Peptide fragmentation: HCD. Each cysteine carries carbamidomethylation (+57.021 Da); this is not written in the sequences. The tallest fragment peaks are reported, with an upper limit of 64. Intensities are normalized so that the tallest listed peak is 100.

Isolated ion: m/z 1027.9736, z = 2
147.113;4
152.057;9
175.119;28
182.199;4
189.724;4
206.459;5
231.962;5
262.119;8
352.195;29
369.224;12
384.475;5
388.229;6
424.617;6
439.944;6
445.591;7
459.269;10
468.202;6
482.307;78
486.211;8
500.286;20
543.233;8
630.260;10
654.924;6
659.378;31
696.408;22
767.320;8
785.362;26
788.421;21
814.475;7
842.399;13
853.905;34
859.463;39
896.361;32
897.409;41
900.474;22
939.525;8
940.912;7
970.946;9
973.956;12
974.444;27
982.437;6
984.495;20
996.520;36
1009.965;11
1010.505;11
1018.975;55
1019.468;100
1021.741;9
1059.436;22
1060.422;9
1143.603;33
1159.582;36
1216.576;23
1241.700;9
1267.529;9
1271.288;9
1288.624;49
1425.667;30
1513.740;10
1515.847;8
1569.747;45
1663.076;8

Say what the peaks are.
175.119 [y1 +R] | 388.229 [y3 +NV] | 459.269 [y4 +A] | 659.378 [y6 +SI] | 788.421 [y7 +E] | 859.463 [y8 +A] | 996.520 [y9 +H] | 1159.582 [y10 +Y] | 1288.624 [y11 +E] | 1425.667 [y12 +H] | 1569.747 [y14 +GS] | 785.362 [y14(2+)] | 853.905 [y15(2+) +H] | 897.409 [y16(2+) +S] | 970.946 [y17(2+) +F] | 262.119 [b2 +NF] | 486.211 [b4 +SH] | 543.233 [b5 +G] | 630.260 [b6 +S] | 767.320 [b7 +H] | 896.361 [b8 +E] | 1059.436 [b9 +Y] | 1267.529 [b11 +HA] | 940.912 [b17(2+)] | 468.202 [b4-18] | 1018.975 [precursor-18(2+)] | 1019.468 [precursor-17(2+)]

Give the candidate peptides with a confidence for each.
* NFSHGSHEYHAESIANVR 99%